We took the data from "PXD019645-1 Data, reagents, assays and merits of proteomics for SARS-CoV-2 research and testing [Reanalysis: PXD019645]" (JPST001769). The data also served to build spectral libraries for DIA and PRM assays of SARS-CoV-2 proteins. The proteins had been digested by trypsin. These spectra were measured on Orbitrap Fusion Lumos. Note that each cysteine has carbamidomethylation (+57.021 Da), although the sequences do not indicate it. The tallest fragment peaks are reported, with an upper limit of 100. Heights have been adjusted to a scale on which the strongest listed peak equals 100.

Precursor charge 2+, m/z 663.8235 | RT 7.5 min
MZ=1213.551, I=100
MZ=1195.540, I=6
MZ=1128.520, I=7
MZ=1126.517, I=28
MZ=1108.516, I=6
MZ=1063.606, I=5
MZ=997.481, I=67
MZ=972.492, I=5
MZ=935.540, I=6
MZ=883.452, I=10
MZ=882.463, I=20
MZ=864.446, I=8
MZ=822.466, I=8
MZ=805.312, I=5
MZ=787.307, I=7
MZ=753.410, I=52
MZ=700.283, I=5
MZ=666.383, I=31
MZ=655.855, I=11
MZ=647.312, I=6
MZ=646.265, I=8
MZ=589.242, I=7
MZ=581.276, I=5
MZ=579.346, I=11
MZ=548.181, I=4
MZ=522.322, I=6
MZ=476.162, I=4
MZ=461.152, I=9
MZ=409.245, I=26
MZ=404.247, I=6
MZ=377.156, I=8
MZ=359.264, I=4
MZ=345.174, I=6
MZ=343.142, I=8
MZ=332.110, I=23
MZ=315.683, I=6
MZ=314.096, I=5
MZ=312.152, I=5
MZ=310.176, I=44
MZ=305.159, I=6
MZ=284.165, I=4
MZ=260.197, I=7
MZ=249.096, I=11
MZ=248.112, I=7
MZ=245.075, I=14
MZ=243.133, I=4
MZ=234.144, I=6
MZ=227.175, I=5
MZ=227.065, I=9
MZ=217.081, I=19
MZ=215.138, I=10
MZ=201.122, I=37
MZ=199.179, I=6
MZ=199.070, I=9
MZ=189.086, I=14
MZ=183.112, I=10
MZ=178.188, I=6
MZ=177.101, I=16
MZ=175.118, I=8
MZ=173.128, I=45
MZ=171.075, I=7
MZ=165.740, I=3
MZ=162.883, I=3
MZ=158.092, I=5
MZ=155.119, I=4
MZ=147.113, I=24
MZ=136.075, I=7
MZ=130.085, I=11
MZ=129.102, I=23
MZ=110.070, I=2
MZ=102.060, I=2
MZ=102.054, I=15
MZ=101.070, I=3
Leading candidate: ISEDESSGLVYK
Certainty: very high, 99%
Elemental formula: C57H91N13O23
Calculated monoisotopic mass: 1325.6351 Da
Explained intensity: 74%
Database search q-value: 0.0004
Observed mass: 1325.632 Da
Peak assignments: [(102.054, "imm E"), (129.102, "y1-H2O"), (130.085, "y1-NH3"), (136.075, "imm Y"), (147.113, "y1"), (173.128, "a2"), (183.112, "b2-H2O"), (189.086, "internal SE-CO"), (199.070, "internal SE-H2O"), (201.122, "b2"), (217.081, "internal SE"), (227.065, "internal ED-H2O"), (245.075, "internal ED"), (310.176, "y2"), (312.152, "b3-H2O"), (314.096, "internal SED-H2O"), (332.110, "internal SED"), (345.174, "internal SSGL"), (409.245, "y3"), (461.152, "internal SEDE"), (522.322, "y4"), (579.346, "y5"), (666.383, "y6"), (753.410, "y7"), (787.307, "b8-H2O"), (805.312, "b8"), (864.446, "y8-H2O"), (882.463, "y8"), (997.481, "y9"), (1108.516, "y10-H2O"), (1126.517, "y10"), (1195.540, "y11-H2O"), (1213.551, "y11")]